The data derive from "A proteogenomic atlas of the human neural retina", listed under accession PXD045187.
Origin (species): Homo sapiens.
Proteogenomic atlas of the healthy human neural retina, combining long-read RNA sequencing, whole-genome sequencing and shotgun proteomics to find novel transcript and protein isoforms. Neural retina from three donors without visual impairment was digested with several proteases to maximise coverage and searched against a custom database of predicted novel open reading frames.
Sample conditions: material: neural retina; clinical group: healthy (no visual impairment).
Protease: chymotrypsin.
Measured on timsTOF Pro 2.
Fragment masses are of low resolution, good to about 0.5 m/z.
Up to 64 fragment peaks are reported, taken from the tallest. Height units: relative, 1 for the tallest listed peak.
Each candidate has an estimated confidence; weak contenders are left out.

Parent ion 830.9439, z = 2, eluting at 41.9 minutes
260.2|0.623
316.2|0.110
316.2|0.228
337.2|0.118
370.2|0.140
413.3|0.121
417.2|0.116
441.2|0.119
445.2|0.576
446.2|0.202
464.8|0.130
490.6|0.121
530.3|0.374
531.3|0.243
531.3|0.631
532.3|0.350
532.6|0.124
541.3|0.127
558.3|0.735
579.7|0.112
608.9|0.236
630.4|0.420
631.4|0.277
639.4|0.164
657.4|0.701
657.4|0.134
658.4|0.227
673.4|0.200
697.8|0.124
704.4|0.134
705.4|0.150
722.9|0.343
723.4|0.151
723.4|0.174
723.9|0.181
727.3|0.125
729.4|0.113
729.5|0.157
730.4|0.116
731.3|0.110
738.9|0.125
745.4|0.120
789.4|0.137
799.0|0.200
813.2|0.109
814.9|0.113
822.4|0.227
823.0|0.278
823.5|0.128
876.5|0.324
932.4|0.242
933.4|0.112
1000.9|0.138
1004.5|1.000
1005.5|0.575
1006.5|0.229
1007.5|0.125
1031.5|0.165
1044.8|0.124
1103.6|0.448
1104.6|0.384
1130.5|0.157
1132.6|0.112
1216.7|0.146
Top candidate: SEVELVQM[Oxidation]VVDGVKL
Confidence: secure
Other contenders: none found
Modified residues: oxidation on M8
Error: -1.2 ppm
Protein: Creatine kinase B-type (CKB, P12277)
Location: 345-359
Protein's organism: Homo sapiens
Measured neutral mass: 1659.873 Da
Fragment matches: 260.2 y2 +KL; 531.3 y5 +DGV; 630.4 y6 +V; 729.5 y7 +V; 876.5 y8 +M[Oxidation]; 1004.5 y9 +Q; 1103.6 y10 +V; 1216.7 y11 +L; 608.9 y11++; 673.4 y12++ +E; 722.9 y13++ +V; 316.2 b3 +SEV; 445.2 b4 +E; 558.3 b5 +L; 657.4 b6 +V; 932.4 b8 +QM[Oxidation]; 1031.5 b9 +V; 1130.5 b10 +V; 639.4 b6-H2O; 417.2 a4; 530.3 a5; 446.2 b4 M+1; 933.4 b8 M+1; 1005.5 y9 M+1; 1104.6 y10 M+1